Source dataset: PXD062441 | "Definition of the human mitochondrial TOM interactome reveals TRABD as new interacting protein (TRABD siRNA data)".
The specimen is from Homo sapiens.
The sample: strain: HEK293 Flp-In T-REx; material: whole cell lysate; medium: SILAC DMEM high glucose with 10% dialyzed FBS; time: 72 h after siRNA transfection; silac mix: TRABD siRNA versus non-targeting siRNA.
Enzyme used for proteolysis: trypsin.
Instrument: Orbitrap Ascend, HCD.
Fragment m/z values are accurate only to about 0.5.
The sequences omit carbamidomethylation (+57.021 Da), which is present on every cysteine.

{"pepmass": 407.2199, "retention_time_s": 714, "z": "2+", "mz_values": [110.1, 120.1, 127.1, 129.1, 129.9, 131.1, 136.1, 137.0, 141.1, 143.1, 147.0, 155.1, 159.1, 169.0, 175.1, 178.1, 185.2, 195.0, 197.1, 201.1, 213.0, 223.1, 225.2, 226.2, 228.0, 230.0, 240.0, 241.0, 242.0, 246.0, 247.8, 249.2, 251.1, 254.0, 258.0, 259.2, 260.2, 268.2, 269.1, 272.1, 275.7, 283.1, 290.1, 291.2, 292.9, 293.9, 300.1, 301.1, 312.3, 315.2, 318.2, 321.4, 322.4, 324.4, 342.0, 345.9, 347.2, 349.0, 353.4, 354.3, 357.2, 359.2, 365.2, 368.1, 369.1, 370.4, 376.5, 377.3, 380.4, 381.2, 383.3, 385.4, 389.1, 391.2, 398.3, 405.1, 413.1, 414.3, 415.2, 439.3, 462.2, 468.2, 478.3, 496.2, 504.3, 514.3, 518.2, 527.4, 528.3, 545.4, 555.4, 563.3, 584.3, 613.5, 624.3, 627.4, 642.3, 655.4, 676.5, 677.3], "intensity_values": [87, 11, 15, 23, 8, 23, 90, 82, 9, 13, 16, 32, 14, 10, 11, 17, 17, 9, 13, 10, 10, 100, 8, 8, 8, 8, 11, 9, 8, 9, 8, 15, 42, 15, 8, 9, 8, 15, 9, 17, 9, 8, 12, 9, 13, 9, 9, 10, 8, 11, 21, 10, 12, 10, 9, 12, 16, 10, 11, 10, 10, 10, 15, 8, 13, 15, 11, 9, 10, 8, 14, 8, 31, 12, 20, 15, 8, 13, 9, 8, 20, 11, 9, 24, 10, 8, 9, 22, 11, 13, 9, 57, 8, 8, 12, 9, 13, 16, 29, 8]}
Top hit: HITGSYK(+8.01) (almost certain)
PTMs: a heavy SILAC label on K7
Theoretical neutral mass: 812.4272 Da
Precursor error: -2.4 ppm
Share of listed intensity explained: 29%
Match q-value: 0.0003
Organism: Homo sapiens
Neutral mass: 812.425 Da
Order not shown by the fragments: G4-S5
Marked peaks: a2 223.1 | imm Y 136.1 | y5 563.3 | b2 251.1 | y1 155.1 | y6 676.5 | b5 496.2 | y2 318.2 | prec-H2O(2+) 398.3 | y4 462.2 | b4-H2O 391.2 | b5-H2O 478.3 | y6+i 677.3